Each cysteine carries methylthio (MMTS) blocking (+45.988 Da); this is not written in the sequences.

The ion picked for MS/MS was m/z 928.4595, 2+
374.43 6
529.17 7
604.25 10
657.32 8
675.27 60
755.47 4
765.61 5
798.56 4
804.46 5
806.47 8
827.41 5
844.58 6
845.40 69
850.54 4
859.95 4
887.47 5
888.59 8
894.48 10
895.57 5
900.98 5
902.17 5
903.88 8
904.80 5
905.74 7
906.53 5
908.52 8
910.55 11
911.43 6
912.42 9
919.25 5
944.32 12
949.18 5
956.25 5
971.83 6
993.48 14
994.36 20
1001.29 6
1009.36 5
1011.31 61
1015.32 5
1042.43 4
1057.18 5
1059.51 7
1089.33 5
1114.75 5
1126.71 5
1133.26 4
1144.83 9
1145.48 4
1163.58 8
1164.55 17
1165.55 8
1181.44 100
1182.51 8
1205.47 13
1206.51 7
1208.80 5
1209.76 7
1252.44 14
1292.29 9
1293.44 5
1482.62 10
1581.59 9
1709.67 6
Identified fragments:
y5+ 604.25
y6+ 675.27
y8+ 845.40
y9+ 944.32
b7+ 912.42
b8+ 1011.31
b10+ 1181.44
b11+ 1252.44
b13+ 1482.62
b14+ 1581.59
b15+ 1709.67
y6-H2O+ 657.32
y8-H2O+ 827.41
b7-H2O+ 894.48
b8-H2O+ 993.48
b8-NH3+ 994.36
b10-H2O+ 1163.58
b10-NH3+ 1164.55
a4+ 529.17
b7-H2O+ 13C 895.57
b10-NH3+ 13C 1165.55
b10+ 13C 1182.51
Candidate sequences:
1. TEYYNQLVGIATEVQQ (99%)
Formula: C82H126N20O29; Calculated mass: 1854.9000 Da; Matched intensity: 66%; Bonds covered: 7 of 15; From protein: NAD(P)-binding domain-containing protein (BEMITA_LOCUS3700, A0A9P0A4I5); Location: 230-245; Organism: Bemisia tabaci; Observed mass: 1854.904 Da

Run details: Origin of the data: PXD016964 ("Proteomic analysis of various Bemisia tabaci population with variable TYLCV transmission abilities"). Sample organism: Bemisia tabaci. The sample: material: whole adult insects; medium: cotton seedlings. Proteolytic enzyme: trypsin. Instrument used: LTQ Orbitrap Velos. Fragment m/z values are accurate only to about 0.5.